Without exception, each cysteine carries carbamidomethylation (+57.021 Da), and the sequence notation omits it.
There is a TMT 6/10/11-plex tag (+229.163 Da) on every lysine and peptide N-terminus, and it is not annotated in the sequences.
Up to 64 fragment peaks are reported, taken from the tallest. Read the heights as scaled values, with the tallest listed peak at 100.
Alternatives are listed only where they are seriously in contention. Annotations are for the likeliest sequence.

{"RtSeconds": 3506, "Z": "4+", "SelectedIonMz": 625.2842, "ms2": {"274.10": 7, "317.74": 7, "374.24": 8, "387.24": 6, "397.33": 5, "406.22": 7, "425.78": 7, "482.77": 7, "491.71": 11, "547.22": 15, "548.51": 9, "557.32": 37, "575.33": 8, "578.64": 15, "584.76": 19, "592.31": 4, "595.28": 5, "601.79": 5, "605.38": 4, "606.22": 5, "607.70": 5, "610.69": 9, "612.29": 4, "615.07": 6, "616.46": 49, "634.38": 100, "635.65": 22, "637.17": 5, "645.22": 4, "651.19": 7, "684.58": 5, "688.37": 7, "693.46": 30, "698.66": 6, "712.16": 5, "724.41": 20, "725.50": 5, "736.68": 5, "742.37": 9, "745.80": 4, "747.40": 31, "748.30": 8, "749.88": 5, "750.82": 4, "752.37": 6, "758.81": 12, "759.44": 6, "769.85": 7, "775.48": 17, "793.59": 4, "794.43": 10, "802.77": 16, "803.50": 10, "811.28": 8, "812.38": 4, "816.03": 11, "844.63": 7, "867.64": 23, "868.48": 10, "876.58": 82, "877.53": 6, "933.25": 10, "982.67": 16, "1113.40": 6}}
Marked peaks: y3 (387.24), y4 (547.22), y5 (634.38), y6 (747.40), y11^2+ (693.46), y12^2+ (758.81), y13^2+ (816.03), y14^2+ (844.63), b3 (595.28), b4 (724.41), b5 (811.28), b7 (982.67), b8^2+ (557.32), b10^2+ (688.37), b11^2+ (745.80), b12^2+ (802.77), b13^2+ (876.58), b14^2+ (933.25), y5-18 (616.46), b13-18^2+ (867.64), b4 13C (725.50), y6 13C (748.30), b5 13C (812.38)
Peptide matches:
1) YSDESGNMDFDNFISCLVR (0.99)
Mods: only the fixed ones; Theoretical neutral mass: 2497.1093 Da; Share of listed intensity explained: 62%; Bond coverage: 13 of 18; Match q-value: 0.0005; Taxon: Homo sapiens; Observed mass: 2497.108 Da; Order not fixed by the main ion series: Y1-D3, D9-F10, L17-R19

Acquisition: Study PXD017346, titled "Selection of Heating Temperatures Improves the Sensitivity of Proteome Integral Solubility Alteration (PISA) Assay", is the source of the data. Source organism: Homo sapiens. Lysates reduced (TCEP), alkylated (iodoacetamide), SP3 on-bead Lys-C/trypsin digestion, TMT labelling, pooling, high-pH reversed-phase fractionation into 24 fractions; LC-MS/MS with FAIMS on Orbitrap Fusion. Recorded for this sample: material: cell line lysate. Digestion of the proteins employed trypsin. The fragmentation method was CID, and the measurements were made on Orbitrap Fusion. Fragment masses are of low resolution, good to about 0.5 m/z.